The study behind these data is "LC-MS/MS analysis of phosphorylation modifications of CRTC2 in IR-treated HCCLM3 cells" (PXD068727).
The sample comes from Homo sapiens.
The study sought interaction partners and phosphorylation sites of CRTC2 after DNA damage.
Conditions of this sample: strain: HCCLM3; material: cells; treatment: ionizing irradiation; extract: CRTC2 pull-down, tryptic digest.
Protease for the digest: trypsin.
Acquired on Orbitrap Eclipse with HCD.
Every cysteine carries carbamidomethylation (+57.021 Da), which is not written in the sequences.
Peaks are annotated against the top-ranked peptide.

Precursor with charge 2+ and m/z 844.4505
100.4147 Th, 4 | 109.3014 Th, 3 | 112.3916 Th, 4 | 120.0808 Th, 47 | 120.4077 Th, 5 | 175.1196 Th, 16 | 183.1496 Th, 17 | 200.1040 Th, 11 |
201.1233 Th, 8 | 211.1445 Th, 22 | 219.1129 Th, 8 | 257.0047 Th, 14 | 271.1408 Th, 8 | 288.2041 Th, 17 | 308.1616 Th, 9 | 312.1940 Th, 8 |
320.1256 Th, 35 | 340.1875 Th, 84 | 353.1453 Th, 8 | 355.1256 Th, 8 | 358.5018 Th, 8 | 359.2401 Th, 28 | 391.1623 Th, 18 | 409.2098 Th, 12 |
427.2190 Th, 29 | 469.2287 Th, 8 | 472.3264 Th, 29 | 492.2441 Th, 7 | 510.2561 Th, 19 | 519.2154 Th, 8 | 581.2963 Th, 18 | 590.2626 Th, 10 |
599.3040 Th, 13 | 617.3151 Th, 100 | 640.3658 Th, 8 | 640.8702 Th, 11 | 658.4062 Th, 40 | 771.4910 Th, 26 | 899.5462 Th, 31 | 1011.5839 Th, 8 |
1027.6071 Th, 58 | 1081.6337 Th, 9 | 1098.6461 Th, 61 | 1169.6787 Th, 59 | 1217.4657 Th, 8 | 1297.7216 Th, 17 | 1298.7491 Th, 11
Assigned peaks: 175.1196 (y1 +R), 288.2041 (y2 +L), 359.2401 (y3 +A), 472.3264 (y4 +L), 658.4062 (y5 +W), 771.4910 (y6 +L), 899.5462 (y7 +Q), 1027.6071 (y8 +Q), 1098.6461 (y9 +A), 1169.6787 (y10 +A), 320.1256 (b3 +GDF), 391.1623 (b4 +A), 590.2626 (b6 +QA), 200.1040 (int AQ), 219.1129 (int FA), 271.1408 (int AQA), 120.0808 (F immonium)
Suggested sequence: GDFAQAAQQLWLALR
How sure: firm
Molecular formula: C77H118N22O21 | Theoretical neutral mass: 1686.8842 Da | Precursor error: +1.3 ppm | Intensity explained: 51% | Protein: Sterol regulatory element-binding protein 1 (SREBF1, P36956) | Position in protein: 596-610 | Observed mass: 1686.886 Da